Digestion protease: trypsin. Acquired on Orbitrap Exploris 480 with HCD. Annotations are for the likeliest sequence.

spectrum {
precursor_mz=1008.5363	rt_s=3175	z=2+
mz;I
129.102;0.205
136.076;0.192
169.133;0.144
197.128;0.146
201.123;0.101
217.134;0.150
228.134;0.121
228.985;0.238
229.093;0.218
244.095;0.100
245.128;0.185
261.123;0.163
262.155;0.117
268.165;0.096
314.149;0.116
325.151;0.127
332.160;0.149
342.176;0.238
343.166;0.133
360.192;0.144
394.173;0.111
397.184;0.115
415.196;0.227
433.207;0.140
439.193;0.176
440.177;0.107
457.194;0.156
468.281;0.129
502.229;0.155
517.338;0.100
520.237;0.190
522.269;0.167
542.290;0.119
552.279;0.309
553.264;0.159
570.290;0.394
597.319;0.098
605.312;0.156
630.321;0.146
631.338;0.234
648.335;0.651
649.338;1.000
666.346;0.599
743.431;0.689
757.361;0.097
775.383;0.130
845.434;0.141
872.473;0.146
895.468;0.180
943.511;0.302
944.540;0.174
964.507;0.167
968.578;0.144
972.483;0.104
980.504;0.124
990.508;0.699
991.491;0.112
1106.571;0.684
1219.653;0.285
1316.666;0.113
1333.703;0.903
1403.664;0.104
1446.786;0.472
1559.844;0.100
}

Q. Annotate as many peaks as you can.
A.
- y4, 517.34
- y6 +PE, 743.43
- y7 +E, 872.47
- y8 +A, 943.51
- y9 +Y, 1106.57
- y10 +I, 1219.65
- y11 +N, 1333.70
- y12 +I, 1446.79
- b3 +EVN, 343.17
- b5 +NL, 570.29
- y1-H2O, 129.10
- y11-NH3, 1316.67
- b3-H2O, 325.15
- b4-H2O, 439.19
- b4-NH3, 440.18
- b5-H2O, 552.28
- b5-NH3, 553.26
- b6-NH3, 666.35
- a2, 201.12
- a5, 542.29
- internal NL, 228.13
- internal NN, 229.09
- internal NNL, 342.18
- internal PELK, 468.28
- imm(Y), 136.08

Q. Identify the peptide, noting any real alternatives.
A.
1. EVNNLINIYAEPELKEK	0.99

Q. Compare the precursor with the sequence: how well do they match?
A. Error in ppm: +0.3 (calculated m/z 1008.5360).

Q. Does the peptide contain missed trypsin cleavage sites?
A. Number missed: 1, directly after K15.

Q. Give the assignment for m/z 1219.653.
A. The ion at m/z 1219.653 is y10, corresponding to the last 10 residues (IYAEPELKEK), charge 1+.